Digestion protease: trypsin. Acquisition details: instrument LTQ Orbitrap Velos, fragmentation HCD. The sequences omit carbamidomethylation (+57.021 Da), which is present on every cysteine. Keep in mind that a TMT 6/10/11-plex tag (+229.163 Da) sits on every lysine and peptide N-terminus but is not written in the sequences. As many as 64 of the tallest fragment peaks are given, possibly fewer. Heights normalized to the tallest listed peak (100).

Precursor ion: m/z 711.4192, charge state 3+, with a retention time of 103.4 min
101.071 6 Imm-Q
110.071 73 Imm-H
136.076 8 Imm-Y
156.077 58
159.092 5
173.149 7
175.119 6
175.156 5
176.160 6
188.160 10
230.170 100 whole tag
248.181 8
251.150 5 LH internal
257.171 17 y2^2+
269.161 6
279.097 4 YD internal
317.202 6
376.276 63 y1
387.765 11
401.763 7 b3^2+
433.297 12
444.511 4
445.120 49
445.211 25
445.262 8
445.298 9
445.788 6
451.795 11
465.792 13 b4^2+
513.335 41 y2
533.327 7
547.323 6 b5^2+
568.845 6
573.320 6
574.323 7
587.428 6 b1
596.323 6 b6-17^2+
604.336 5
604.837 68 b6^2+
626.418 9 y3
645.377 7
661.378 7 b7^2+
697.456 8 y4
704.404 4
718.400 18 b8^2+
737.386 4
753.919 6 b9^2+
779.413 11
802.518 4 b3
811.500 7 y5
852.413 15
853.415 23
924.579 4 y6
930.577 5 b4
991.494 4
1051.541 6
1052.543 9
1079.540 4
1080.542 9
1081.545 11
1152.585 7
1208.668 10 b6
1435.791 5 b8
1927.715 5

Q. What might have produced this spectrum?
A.
1) KSQQYDLNALHK, 99%

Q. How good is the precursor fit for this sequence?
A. Expected m/z 711.4192; deviation 0.0 ppm.

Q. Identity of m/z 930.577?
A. m/z 930.577 corresponds to b4, i.e. the first 4 residues (KSQQ), charge 1+.

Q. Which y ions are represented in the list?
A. y1, y2, y3, y4, y5 and y6.